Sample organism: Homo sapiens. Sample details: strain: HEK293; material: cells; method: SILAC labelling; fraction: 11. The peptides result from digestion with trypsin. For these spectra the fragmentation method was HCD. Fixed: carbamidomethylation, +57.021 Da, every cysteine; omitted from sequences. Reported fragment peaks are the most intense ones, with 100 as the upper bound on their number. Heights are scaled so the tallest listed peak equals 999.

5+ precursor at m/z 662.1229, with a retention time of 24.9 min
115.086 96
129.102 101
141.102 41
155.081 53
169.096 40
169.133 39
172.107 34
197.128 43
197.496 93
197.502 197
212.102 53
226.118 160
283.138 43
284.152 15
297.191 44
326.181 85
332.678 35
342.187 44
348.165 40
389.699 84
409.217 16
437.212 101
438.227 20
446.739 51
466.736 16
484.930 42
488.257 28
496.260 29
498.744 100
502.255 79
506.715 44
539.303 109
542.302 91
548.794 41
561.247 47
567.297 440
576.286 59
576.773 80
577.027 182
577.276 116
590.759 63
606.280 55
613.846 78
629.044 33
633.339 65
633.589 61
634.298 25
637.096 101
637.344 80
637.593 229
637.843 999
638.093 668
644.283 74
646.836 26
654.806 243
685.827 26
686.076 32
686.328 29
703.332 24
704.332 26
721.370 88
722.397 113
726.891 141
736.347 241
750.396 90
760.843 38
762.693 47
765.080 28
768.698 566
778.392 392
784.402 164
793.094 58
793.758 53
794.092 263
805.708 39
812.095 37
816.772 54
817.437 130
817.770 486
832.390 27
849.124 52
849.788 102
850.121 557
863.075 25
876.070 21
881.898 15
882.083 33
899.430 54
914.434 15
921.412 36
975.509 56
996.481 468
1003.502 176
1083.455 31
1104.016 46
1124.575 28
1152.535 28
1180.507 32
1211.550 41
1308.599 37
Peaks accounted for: PGG internal 212.102; PGA internal 226.118; QPG internal 283.138; b6++ 284.152; PAK internal 297.191; b7++ 332.678; b3 342.187; b9++ 389.699; PGGPQ internal 437.212; b10++ 438.227; b5 496.260; y11++ 498.744; b11++ 502.255; a6 539.303; y5 542.302; b6 567.297; b18+++ 576.286; y14++ 646.836; b8 721.370; y22+++ 736.347; a9 750.396; y23+++ 768.698; b9 778.392; y9 784.402; y10 899.430; a11 975.509; y11 996.481; b11 1003.502; y22++ 1104.016; y12 1124.575; y23++ 1152.535
Interpretation: GRQPGAPGGPQPPGSDRNQCPAKPDGGGAPNGVR (confidence 90%)
Modified residues: only the fixed ones
Chemical formula: C135H216N50O46S
Precursor error: -1.2 ppm
Intensity explained: 36%
Protein's organism: Homo sapiens
Measured neutral mass: 3305.578 Da